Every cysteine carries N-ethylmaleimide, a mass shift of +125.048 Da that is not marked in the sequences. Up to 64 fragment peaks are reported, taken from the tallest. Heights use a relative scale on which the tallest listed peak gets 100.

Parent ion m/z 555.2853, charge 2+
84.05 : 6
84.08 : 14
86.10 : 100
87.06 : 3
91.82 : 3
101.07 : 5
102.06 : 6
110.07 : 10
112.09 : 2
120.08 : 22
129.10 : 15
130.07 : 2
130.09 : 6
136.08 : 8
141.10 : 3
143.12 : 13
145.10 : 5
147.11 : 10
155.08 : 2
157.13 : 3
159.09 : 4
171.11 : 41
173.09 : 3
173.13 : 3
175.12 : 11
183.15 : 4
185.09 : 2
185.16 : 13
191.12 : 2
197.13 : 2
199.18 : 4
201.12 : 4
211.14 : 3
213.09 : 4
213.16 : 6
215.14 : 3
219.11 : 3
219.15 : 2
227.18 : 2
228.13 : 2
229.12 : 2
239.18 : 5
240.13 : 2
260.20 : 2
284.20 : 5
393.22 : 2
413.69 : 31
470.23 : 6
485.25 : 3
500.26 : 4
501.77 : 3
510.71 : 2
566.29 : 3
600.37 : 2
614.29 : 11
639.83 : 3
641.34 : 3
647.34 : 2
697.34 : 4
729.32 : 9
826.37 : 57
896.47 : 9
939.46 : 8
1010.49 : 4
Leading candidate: VALPDEFYR
Confidence: high
Chemical formula: C52H76N12O15 | Monoisotopic mass: 1108.5553 Da | Precursor error: +0.7 ppm | Share of listed intensity explained: 66% | Cleavages seen: 7 of 8 | Source protein: UBX domain-containing protein 6 (amls, Q7K0S5) | Taxon: Drosophila melanogaster
Fragment annotation: immonium E-H2O (84.05); immonium L/I (86.10); immonium E (102.06); immonium R-NH3 (112.09); immonium F (120.08); immonium Y (136.08); a2 (143.12); b2 (171.11); y1 (175.12); int. LP-CO (183.15); int. PD-CO (185.09); int. LP (211.14); int. PD (213.09); b3 (284.20); y6^2 (413.69); y7^2 (470.23); y3 (485.25); y4 (614.29); y5 (729.32); y6 (826.37); y7 (939.46); y8 (1010.49)

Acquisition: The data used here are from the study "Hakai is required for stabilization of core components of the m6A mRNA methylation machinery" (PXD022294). Derived from Drosophila melanogaster. The sample: strain: S2R+; material: cells; genotype: control knockdown (lacZ dsRNA). The sample was digested using trypsin. Acquisition details: instrument Q Exactive Plus, fragmentation HCD.